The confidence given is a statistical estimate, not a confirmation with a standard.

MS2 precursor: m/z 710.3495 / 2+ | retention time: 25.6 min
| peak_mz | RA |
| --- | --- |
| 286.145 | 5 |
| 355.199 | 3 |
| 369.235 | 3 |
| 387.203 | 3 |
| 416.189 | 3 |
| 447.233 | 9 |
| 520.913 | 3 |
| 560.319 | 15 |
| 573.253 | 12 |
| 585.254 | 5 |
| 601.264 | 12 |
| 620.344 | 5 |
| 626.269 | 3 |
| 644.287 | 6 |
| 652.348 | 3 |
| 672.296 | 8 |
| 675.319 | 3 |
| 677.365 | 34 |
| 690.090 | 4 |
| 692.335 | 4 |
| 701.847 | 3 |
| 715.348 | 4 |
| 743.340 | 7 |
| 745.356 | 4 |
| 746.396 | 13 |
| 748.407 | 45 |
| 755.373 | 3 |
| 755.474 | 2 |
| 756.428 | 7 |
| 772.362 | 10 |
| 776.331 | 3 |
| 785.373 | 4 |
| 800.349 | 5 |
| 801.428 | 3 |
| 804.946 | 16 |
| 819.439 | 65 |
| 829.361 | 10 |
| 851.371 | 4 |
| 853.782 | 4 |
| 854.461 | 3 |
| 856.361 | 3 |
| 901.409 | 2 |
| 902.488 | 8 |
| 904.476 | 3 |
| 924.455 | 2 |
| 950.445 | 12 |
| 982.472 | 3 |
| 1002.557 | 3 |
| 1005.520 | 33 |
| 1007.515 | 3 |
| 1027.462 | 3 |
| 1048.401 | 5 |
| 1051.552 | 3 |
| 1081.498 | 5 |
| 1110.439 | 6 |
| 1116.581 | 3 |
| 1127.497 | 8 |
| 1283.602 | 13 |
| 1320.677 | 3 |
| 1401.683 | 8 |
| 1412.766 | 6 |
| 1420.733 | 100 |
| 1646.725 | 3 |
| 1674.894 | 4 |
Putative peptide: VGEEWAAGTFQPK
Assignment confidence: very strong, 99%
Molecular formula: C65H94N16O20
Calculated mass: 1418.6830 Da
Bonds covered: 6 of 12
Peak assignments: y3-NH3+ = 355.199, b5+ = 601.264, y5+ = 620.344, b6+ = 672.296, y6+ = 677.365, a7+ = 715.348, b7+ = 743.340, y7+ = 748.407, y8-H2O+ = 801.428, y8+ = 819.439, b9+ = 901.409, y9+ = 1005.520

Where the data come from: Sampled organism(s): Phytophthora nicotianae. Conditions of this sample: material: zoospore flagella membrane fraction; time: zoospore stage; medium: V8 liquid medium, then 2% water agar for 7 days, zoospores released in water; extract: membrane-enriched (Mem-PER), SDS-PAGE gel band in-gel tryptic digest. Proteins were cut into peptides with trypsin. Which instrument? timsTOF Pro.